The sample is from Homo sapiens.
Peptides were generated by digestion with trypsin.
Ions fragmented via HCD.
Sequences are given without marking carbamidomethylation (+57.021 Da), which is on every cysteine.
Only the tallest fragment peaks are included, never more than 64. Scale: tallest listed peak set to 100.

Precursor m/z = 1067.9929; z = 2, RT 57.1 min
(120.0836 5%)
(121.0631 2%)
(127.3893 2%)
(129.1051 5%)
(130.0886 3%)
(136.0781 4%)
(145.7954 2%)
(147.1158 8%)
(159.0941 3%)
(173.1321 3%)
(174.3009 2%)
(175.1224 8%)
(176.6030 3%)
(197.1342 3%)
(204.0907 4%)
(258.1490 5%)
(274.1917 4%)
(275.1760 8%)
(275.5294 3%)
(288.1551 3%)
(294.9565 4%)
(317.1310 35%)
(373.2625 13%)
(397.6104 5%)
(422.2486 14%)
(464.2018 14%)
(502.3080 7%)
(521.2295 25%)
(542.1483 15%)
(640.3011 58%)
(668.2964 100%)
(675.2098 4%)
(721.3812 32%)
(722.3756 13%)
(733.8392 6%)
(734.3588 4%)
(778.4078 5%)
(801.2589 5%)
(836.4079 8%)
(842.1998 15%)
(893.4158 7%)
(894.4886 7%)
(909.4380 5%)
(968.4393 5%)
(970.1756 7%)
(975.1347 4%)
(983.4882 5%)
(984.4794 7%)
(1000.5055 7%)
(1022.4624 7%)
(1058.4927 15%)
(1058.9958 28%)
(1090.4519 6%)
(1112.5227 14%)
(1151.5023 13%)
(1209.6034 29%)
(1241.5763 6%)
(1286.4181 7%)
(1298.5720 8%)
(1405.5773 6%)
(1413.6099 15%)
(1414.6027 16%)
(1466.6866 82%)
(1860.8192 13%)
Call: HDFRIPQEEFDGNQFQK, probability 0.60
Assignments: 1058.9958: parent-18(2+); 1112.5227: y9; 1860.8192: b15; 275.1760: y2; 733.8392: y12(2+); 258.1490: y2-17; 120.0836: imm(F); 130.0886: y1-17